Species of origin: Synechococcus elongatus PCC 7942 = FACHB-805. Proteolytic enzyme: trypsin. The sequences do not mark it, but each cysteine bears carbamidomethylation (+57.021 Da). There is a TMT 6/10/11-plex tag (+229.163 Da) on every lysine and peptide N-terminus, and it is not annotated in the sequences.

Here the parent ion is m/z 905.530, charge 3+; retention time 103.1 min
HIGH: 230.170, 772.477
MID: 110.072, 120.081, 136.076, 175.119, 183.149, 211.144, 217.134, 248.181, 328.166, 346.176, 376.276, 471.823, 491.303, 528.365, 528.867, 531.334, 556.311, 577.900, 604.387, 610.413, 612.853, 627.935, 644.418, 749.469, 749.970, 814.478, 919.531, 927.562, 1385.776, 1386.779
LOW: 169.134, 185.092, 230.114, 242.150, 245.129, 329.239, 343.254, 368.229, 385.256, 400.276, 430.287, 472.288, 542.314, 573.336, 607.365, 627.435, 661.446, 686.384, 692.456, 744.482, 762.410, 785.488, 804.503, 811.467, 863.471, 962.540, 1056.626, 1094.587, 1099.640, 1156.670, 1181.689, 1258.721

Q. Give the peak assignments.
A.
175.119 y1 +R
385.256 y3 +PL
472.288 y4 +S
573.336 y5 +T
814.478 y8 +GAL
927.562 y9 +I
1156.670 y11 +TQ
1385.776 y14 +GAT
430.287 b2 +SI
531.334 b3 +T
644.418 b4 +L
772.477 b5 +Q
368.229 y3-NH3
556.311 y5-NH3
1099.640 b8-H2O
744.482 a5
230.114 int GAT
242.150 int IGA
328.166 int PFT-H2O
346.176 int PFT
120.081 imm(F)
230.170 intact tag
1386.779 y14 13C

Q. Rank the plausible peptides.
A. SITLQPFTLVGATTQIGALTSPLR
How sure: 98%

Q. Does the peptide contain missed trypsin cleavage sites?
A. None.